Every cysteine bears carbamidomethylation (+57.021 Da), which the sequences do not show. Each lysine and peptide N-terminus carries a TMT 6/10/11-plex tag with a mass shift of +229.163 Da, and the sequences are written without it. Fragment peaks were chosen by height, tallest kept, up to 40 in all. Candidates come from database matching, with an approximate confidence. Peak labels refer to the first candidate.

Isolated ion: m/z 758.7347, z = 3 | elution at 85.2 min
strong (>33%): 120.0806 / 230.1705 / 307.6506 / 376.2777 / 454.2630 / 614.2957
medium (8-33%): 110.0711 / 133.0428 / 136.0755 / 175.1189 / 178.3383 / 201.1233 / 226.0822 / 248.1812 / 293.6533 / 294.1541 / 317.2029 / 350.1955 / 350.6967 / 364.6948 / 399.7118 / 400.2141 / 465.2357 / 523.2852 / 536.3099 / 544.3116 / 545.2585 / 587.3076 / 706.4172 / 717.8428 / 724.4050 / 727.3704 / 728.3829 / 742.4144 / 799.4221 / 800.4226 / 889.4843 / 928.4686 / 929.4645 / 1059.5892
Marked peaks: whole tag at 230.1705, imm(F) at 120.0806, y1 at 376.2777, imm(Y) at 136.0755, b3 at 544.3116, y2 at 536.3099, imm(C(cam)) at 133.0428, y4 at 706.4172, b6 at 889.4843, b5 at 742.4144, b5-H2O at 724.4050, b8 at 1059.5892
Top candidate: GWAPTFLGYSMQGLCK (0.90)
Modified residues: only the fixed ones
Formula: C99[13C]8H162N22[15N]2O26S2
Theoretical neutral mass: 2273.1743 Da
Precursor mass error: +3.5 ppm
Backbone bonds with an ion: 7 of 15
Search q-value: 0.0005
Source protein: Solute carrier family 25 member 3 (SLC25A3, Q00325)
Position in protein: 122-137
Protein's organism: Homo sapiens
Precursor neutral mass: 2273.182 Da

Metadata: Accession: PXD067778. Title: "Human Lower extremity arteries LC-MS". This sample is of Homo sapiens origin. The sample: material: lower extremity artery. Proteins were subjected to digestion with trypsin. Run on TripleTOF 5600, fragmented with HCD.